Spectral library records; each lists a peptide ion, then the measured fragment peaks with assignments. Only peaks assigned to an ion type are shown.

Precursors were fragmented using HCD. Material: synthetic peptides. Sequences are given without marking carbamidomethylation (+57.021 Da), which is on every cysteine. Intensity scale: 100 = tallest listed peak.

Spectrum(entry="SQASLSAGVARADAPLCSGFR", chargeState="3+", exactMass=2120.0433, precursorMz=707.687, moz=[120.080,175.119,198.086,199.071,216.097,270.108,287.134,356.154,374.165,418.706,469.239,487.250,660.825,701.686,710.360,738.871,774.389,817.906,836.405,874.447,907.442,917.964,944.474,953.482,1009.004], i=[2,2,2,5,42,2,14,5,4,3,3,2,4,2,3,21,21,61,3,25,9,52,5,100,4], annotation=["Imm-F","y1","b2-H2O","b2-NH3","b2","b3-NH3","b3","b4-H2O","b4","y7++","b5-H2O","b5","y12++","precursor-H2O+++","y13++","y14++","y15++","y16++","y7","y17++","y8","y18++","y19-H2O++","y19++","y20-NH3++"])
Assignment confidence: 0.99

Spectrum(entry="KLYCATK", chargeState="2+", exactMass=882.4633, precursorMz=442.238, moz=[129.102,130.086,133.042,136.075,147.112,248.159,283.142,319.196,333.123,437.185,479.229,642.294,755.373], i=[100,24,5,25,25,6,6,4,4,4,8,9,8], annotation=["y1-H2O","y1-NH3","Imm-C(cam)","Imm-Y","y1","y2","b4++","y3","int(CAT)","int(LYC)","y4","y5","y6"])
Assignment confidence: 0.99